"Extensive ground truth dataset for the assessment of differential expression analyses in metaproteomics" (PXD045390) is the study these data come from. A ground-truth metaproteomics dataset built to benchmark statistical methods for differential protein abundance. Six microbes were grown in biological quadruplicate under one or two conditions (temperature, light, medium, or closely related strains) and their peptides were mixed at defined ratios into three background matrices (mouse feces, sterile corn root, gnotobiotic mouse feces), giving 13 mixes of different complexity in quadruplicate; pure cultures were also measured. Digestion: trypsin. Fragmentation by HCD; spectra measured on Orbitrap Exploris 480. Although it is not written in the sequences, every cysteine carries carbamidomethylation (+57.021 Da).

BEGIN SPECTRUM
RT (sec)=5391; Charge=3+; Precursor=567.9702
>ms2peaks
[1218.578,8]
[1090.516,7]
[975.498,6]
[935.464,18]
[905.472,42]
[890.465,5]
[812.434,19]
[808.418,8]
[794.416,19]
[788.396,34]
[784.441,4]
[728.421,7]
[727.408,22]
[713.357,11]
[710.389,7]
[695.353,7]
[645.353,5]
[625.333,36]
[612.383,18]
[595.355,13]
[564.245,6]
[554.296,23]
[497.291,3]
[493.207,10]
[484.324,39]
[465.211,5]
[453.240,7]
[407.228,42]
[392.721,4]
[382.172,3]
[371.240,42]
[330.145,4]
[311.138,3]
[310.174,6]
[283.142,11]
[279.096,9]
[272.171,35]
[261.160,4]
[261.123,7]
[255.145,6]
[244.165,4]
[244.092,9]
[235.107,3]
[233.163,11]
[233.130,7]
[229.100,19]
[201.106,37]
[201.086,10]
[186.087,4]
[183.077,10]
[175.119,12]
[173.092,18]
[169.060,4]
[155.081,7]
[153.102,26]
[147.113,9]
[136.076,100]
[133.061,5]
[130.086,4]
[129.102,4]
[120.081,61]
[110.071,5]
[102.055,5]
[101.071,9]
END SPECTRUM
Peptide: LFVHESVYDQLVPR (almost certain, 99%)
PTMs: none
Molecular formula: C79H120N20O22
Error: +0.1 ppm
Explained intensity: 52%
Bond coverage: 10 of 13
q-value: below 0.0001
Observed mass: 1700.889 Da
Order not fixed by the main ion series: L1-F2, V3-H4, E5-S6
Identified fragments: imm. Y 136.076, imm. F 120.081, y3 371.240, y4 484.324, y2 272.171, y6 727.408, b7-H2O 794.416, b7 812.434, y5 612.383, y5-NH3 595.355, y1 175.119, b6 713.357, a2 233.163, imm. Q 101.071, int DQ 244.092, int YD 279.096, b10 1218.578, b6-H2O 695.353, b9 1090.516, y6-NH3 710.389, y2-NH3 255.145, b8 975.498, imm. E 102.055, y7 890.465, imm. H 110.071, b2 261.160, b4 497.291
Probable co-eluting peptide: EAFYAFPYK, charge 2, m/z 568.28; its peaks: y1 147.113, b2 201.086, y2 310.174, y3 407.228, y4 554.296, y5 625.333, y6 788.396, y7 935.464